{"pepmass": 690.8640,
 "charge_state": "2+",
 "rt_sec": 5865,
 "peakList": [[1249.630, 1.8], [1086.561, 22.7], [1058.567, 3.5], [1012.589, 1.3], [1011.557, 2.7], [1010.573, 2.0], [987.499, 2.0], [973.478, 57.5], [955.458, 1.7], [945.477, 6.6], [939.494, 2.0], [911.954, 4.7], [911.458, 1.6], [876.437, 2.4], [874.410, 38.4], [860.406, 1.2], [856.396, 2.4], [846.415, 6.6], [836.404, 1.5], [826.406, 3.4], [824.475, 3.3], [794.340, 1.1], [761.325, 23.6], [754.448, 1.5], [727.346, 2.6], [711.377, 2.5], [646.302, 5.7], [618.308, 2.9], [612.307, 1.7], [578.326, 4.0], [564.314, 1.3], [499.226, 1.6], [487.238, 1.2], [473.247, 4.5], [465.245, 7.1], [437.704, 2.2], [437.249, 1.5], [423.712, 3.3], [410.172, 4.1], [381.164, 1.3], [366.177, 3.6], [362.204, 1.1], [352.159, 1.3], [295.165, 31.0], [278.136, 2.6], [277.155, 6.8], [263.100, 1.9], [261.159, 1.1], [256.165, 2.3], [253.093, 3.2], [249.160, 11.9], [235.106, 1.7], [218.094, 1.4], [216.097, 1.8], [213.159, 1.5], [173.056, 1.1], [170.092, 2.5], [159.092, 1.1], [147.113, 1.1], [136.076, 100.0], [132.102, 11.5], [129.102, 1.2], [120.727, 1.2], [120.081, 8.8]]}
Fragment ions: 132.10 -> y1, 295.17 -> y2, 263.10 -> b2, 410.17 -> b3, 646.30 -> b5, 761.33 -> b6, 381.16 -> b6++, 874.41 -> b7, 437.70 -> b7++, 973.48 -> b8, 487.24 -> b8++, 1086.56 -> b9, 1249.63 -> b10, 277.16 -> y2-H2O, 856.40 -> b7-H2O, 955.46 -> b8-H2O, 235.11 -> a2, 618.31 -> a5, 846.42 -> a7, 945.48 -> a8, 1058.57 -> a9, 213.16 -> internal LV, 253.09 -> internal HD, 352.16 -> internal VHD, 366.18 -> internal HDL, 465.25 -> internal VHDL, 499.23 -> internal DFVH, 120.08 -> imm F, 136.08 -> imm Y
Interpretation: FDFVHDLVLYL (confidence 99%)
Mods: none
Theoretical neutral mass: 1379.7125 Da
Precursor mass error: +0.7 ppm
Matched intensity: 82%
Bond coverage: 8 of 10
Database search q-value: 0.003
Source protein: Clathrin heavy chain 1 (CLTC, Q00610)
Measured neutral mass: 1379.713 Da
Cleavage: one end was not made by the enzyme
Order not shown by the fragments: F1-D2, V4-H5

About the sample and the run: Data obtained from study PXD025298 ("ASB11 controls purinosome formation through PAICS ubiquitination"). The material is from Homo sapiens. Recorded for this sample: material: kidney cells; treatment: proteasome inhibitor MG132; dose: 1 mM; time: 16 hours; medium: SILAC DMEM with 10% dialyzed fetal bovine serum; extract: K-ε-GG ubiquitin remnant peptide enrichment; method: SILAC (heavy Arg10/Lys6 vs light), Orbitrap Elite; silac mix: ASB11 overexpression (heavy) vs empty vector (light). Digestion enzyme: trypsin. The experiment used HCD for fragmentation.